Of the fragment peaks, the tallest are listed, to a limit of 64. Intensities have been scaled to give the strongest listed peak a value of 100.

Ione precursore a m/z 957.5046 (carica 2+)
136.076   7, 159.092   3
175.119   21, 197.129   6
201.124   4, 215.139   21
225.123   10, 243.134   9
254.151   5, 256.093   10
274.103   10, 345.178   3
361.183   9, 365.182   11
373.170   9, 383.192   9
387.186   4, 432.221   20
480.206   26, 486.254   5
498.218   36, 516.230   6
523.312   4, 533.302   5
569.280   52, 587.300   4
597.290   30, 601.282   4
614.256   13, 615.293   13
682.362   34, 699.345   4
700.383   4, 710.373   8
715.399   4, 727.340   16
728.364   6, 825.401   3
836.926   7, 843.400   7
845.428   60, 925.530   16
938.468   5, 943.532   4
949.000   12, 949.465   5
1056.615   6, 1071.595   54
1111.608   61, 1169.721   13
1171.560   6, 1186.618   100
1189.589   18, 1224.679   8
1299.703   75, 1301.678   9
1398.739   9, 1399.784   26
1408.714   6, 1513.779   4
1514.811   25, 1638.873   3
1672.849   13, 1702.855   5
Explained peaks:
y1+: 175.12
y3+: 361.18
y4+: 432.22
y5+: 569.28
y6+: 682.36
y7+: 845.43
y9+: 1071.60
y10+: 1186.62
y11+: 1299.70
b2+: 243.13
b5+: 516.23
b6+: 615.29
b8+: 843.40
b2-H2O+: 225.12
b4-H2O+: 383.19
b5-H2O+: 498.22
b6-H2O+: 597.29
b7-H2O+: 710.37
b8-H2O+: 825.40
a2+: 215.14
a6+: 587.30
internal-GTD-H2O: 256.09
internal-GTD: 274.10
internal-GTDV: 373.17
internal-LGTD: 387.19
imm(Y): 136.08
Top hit: ELGTDVIDILYLHAADR
Estimated probability: 99%
Theoretical neutral mass: 1912.9894 Da; Precursor error: +2.7 ppm; Explained intensity: 62%; Cleavages seen: 11 of 16; Organism: Sordaria macrospora; Precursor neutral mass: 1912.995 Da; Stretches of unproven order: E1-L2, G3-D5, A15-D16

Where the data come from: Organism of origin: Sordaria macrospora. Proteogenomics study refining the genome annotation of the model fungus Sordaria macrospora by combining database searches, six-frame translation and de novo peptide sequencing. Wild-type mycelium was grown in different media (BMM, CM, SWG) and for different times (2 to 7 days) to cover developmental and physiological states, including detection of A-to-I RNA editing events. The sample: strain: R19027 (wild type); genotype: wild type; genome: PRJNA391581; material: mycelium; time: 7 days; medium: BMM liquid medium; method: trypsin digestion, pH 8. Enzyme: trypsin.